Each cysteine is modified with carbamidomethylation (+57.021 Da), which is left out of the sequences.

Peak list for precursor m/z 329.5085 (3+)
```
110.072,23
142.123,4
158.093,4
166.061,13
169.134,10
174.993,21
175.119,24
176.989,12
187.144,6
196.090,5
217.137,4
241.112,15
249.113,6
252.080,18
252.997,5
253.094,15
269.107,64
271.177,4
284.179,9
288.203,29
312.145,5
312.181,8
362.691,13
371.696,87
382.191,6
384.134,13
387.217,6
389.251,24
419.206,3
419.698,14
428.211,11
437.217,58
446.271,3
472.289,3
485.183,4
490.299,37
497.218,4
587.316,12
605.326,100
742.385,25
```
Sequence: LMHDTTLR
Est. probability: 99%
Elemental formula: C41H71N13O13S | Monoisotopic mass: 985.5015 Da | Intensity explained: 80% | Species: Homo sapiens | Observed mass: 985.504 Da | Order not shown by the fragments: none
Peaks accounted for:
y1 175.119
y2 288.203
y3 389.251
y4 490.299
y5 605.326
y6 742.385
y6^2 371.696
y7^2 437.217
b3 382.191
b4 497.218
b4^2 249.113
y1-NH3 158.093
y2-NH3 271.177
y4-H2O 472.289
y5-H2O 587.316
y6-H2O^2 362.691
y7-H2O^2 428.211
a2 217.137
internal MH-CO 241.112
internal HD 253.094
internal MH 269.107
internal MHD 384.134
internal MHDT 485.183
immonium H 110.072

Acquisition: The specimen is from Homo sapiens. Fragmentation used: HCD.